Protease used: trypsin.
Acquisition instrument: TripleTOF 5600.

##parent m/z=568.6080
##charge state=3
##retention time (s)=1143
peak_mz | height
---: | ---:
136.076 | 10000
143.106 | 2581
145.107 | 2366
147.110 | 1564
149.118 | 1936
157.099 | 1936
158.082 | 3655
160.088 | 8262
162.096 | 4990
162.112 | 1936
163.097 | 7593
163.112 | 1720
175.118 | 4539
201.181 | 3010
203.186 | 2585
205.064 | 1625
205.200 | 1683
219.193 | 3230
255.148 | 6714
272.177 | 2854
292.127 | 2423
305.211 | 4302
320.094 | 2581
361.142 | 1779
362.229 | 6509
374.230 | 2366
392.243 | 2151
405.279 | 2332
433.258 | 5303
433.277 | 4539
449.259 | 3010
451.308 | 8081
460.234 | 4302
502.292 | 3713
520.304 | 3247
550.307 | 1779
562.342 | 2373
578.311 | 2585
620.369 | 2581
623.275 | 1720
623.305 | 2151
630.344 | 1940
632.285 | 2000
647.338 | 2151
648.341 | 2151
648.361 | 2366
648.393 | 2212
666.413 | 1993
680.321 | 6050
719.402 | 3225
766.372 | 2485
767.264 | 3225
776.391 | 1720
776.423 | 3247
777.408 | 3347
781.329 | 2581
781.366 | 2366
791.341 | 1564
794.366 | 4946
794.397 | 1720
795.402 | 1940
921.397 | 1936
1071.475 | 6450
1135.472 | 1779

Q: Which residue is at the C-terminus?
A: R = arginine.

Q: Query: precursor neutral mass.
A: Mass (neutral) 1702.802 Da, computed as (m/z − 1.00728) × 3.

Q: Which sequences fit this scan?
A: [+304.2054]-GASQAGM[+15.9949]TGYGMPR (high, 99%)

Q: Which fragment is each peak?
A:
ion	m/z
imm(Y)	136.076
y1	175.118
y2-NH3	255.148
y2	272.177
intact tag	305.211
b1	362.229
a2	405.279
b2	433.277
y4	460.234
b3-H2O	502.292
b3	520.304
a4	620.369
y5	623.305
b4-H2O	630.344
b4	648.361
y6	680.321
b5	719.402
b6	776.423
y7	781.366